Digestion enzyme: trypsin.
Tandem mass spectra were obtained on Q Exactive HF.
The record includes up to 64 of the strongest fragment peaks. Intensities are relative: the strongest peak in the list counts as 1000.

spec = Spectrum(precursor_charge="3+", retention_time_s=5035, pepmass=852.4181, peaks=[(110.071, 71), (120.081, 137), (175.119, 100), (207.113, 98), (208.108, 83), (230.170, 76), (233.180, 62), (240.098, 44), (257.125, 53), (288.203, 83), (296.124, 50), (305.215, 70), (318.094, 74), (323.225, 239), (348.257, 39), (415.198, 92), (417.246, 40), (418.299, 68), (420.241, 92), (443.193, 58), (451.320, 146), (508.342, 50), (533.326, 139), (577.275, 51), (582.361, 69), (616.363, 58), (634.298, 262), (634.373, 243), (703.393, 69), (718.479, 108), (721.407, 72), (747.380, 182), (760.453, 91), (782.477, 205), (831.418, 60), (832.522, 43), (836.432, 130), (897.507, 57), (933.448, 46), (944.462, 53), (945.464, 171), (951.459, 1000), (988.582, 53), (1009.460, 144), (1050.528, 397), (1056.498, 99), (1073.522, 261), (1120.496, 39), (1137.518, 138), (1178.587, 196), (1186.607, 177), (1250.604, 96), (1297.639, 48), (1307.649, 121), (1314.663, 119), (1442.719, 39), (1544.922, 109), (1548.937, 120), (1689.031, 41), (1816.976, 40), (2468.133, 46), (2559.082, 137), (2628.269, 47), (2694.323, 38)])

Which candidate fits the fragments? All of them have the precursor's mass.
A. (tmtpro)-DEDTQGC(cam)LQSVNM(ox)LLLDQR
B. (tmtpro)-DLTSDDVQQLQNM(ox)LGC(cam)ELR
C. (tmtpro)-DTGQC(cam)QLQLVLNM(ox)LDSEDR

B - (tmtpro)-DLTSDDVQQLQNM(ox)LGC(cam)ELR. Matched b and y ions by option: 2 for A, 14 for B and 2 for C.

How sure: 0.99
Peak annotations:
175.119 y(1)
257.125 int. QQ
288.203 y(2)
305.215 tag ion
318.094 int. SDD
417.246 y(3)
420.241 b(1)
533.326 b(2)
577.275 y(4)
616.363 b(3)-H2O
634.298 y(5)
634.373 b(3)
703.393 b(4)-H2O
721.407 b(4)
747.380 y(6)
836.432 b(5)
933.448 b(6)-H2O
944.462 y(8)-CH4SO
951.459 b(6)
1050.528 b(7)
1178.587 b(8)